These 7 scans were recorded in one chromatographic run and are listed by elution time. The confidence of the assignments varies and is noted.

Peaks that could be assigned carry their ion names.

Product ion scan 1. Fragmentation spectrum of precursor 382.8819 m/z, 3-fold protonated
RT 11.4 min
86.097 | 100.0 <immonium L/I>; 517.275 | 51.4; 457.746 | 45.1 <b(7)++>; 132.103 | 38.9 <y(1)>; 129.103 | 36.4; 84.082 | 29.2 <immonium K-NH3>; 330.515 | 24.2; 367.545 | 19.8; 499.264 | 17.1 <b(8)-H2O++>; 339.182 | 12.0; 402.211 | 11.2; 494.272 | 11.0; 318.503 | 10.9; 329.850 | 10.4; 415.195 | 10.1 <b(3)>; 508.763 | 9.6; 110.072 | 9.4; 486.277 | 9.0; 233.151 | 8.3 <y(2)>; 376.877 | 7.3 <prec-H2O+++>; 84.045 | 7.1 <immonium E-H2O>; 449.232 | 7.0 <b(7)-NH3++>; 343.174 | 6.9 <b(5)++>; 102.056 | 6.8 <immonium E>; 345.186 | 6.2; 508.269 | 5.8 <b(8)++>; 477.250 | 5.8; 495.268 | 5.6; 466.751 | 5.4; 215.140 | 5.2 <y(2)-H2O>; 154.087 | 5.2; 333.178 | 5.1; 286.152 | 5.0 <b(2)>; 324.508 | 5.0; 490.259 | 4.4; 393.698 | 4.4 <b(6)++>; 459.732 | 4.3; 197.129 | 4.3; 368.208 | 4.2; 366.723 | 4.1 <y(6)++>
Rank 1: REENRTKTL - 0.99
Modifications: none; Error: +7.5 ppm; Explained intensity: 53%; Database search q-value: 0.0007; Source protein: CTTNBP2 N-terminal-like protein (CTTNBP2NL, Q9P2B4); Taxon: Homo sapiens

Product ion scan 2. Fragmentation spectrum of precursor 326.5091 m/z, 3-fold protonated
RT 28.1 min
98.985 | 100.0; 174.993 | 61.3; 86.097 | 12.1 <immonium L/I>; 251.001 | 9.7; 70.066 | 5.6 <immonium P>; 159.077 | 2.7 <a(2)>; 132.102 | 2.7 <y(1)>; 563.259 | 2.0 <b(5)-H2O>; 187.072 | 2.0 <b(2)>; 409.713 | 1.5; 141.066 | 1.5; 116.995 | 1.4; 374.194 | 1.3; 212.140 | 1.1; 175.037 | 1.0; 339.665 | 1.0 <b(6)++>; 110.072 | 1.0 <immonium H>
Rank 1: GEEKHPPAL - 0.90
Modifications: none; Error: +7.8 ppm; Explained intensity: 14%; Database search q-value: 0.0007; Source protein: Protein capicua homolog (CIC, Q96RK0); Taxon: Homo sapiens

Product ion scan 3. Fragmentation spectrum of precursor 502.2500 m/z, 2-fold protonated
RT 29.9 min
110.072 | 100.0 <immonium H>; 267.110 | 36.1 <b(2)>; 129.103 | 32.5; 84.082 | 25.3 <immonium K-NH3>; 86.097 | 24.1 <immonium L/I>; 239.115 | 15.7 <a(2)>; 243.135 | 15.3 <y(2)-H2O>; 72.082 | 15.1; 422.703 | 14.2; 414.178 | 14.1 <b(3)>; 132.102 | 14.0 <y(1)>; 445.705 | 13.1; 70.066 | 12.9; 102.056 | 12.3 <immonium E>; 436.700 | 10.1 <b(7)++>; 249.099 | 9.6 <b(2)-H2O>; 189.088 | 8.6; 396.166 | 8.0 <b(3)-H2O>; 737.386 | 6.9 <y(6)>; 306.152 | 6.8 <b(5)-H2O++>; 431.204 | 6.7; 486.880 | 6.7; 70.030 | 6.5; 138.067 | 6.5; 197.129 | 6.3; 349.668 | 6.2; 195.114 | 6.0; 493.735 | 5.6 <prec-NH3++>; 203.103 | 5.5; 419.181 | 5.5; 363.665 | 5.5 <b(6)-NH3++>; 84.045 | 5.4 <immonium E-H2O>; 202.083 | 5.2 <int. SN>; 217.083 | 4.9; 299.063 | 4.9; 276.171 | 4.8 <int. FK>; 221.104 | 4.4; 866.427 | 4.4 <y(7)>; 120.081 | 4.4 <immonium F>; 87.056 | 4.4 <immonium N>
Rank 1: HEFKSNEL - 0.99
Modifications: none; Error: +8.4 ppm; Explained intensity: 67%; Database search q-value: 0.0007; Source protein: Exportin-2 (CSE1L, P55060); Taxon: Homo sapiens

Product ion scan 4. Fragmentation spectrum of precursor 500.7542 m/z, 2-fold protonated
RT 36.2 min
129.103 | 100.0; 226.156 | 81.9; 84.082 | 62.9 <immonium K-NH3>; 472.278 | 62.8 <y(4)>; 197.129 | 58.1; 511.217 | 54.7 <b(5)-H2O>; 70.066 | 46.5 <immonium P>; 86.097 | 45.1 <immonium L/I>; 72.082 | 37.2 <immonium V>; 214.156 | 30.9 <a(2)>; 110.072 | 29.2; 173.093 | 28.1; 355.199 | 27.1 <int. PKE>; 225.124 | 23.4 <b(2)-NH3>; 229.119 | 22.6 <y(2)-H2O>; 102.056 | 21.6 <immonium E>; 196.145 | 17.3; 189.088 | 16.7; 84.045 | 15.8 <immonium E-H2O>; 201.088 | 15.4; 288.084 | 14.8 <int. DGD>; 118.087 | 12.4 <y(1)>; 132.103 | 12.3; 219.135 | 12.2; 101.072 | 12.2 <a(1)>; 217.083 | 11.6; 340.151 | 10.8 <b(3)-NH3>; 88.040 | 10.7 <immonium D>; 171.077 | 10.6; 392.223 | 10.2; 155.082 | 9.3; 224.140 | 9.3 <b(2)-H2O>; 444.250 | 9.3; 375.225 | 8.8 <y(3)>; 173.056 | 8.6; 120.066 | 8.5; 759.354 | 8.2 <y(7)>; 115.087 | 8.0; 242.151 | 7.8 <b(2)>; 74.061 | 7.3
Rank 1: QLDGDPKEV - 0.99
Modifications: none; Error: +6.5 ppm; Explained intensity: 55%; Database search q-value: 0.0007; Source protein: Phosphatidylinositol-3,5-bisphosphate 3-phosphatase MTMR6 (MTMR6, Q9Y217); Taxon: Homo sapiens

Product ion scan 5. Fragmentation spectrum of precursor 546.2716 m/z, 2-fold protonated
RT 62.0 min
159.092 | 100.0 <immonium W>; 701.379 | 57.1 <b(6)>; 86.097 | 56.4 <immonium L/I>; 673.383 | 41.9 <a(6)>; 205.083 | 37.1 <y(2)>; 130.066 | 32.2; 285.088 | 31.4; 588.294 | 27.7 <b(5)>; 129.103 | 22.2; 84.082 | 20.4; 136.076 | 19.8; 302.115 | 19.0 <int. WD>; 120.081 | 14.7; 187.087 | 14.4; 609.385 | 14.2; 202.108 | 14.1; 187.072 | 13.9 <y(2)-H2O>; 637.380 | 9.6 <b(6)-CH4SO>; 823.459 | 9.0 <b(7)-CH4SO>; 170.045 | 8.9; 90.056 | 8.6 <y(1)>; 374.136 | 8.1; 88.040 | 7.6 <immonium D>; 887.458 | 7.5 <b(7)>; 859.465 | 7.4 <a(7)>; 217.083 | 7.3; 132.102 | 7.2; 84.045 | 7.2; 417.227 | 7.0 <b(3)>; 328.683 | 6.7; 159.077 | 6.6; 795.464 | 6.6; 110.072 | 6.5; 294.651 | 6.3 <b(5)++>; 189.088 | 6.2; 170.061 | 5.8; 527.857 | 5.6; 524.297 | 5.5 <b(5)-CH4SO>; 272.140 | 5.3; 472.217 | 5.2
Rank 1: RIM[Oxidation]GNIWDA - 0.99
Modifications: oxidation on M3; Error: +5.2 ppm; Explained intensity: 60%; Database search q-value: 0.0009; Source protein: Nuclear pore complex protein Nup155 (NUP155, O75694); Taxon: Homo sapiens

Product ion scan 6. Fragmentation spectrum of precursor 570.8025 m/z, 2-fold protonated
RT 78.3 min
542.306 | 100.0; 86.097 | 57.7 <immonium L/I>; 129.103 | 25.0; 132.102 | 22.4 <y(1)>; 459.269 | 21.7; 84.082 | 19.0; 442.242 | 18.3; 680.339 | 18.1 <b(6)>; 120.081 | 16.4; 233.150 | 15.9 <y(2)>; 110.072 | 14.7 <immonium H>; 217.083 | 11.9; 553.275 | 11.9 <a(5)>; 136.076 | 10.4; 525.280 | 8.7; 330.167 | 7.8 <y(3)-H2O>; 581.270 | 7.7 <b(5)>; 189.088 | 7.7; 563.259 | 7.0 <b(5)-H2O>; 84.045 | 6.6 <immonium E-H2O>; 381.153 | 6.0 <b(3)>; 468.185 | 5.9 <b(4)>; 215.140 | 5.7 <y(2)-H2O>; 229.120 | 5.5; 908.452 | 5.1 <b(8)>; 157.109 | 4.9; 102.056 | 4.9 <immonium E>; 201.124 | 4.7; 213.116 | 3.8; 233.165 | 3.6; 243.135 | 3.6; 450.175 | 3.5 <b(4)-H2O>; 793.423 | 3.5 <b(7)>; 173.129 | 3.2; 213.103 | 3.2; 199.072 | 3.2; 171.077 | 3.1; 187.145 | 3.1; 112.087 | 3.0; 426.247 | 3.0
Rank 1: NEHSLVIDTL - 0.99
Modifications: none; Error: +7.2 ppm; Explained intensity: 42%; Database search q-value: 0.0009; Source protein: Prefoldin subunit 2 (PFDN2, Q9UHV9); Taxon: Homo sapiens

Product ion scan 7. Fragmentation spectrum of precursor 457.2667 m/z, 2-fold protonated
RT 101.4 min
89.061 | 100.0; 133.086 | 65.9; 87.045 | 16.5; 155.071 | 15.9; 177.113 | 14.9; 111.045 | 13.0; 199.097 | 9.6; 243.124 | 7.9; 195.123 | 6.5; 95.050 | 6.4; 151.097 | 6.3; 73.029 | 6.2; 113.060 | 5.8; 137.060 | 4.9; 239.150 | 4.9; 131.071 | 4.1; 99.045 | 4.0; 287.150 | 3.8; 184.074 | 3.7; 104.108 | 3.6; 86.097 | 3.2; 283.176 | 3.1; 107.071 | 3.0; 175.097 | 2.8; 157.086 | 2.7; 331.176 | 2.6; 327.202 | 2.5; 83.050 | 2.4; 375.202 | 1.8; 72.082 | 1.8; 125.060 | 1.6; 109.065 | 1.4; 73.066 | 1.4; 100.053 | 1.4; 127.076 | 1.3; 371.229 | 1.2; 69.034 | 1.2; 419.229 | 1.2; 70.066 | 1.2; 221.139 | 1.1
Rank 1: none found

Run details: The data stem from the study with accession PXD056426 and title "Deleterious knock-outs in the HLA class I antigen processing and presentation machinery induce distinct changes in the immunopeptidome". Sample organism: Homo sapiens. The sample: strain: HAP1; material: cultured cells; extract: HLA class I immunopeptides (W6/32 immunoprecipitation). Protease treatment was omitted before the peptides were measured. Instrument = Q Exactive HF; fragmentation = HCD.